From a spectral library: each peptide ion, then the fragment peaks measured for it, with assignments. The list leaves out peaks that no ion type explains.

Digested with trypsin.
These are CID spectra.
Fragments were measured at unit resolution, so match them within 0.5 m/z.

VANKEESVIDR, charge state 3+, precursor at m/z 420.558
171.06 <7> = b(2)
175.10 <3> = y(1)
290.10 <8> = y(2)
336.18 <5> = b(6)^2+
403.20 <58> = y(3)
404.23 <8> = y(3) iso1
502.36 <7> = y(4)
536.48 <16> = y(9)-H2O^2+
545.41 <100> = y(9)^2+
580.90 <61> = y(10)^2+
589.40 <6> = y(5)
671.34 <5> = b(6)
740.36 <5> = b(7)-H2O
758.36 <10> = b(7)
857.47 <5> = b(8)
P(correct): 0.99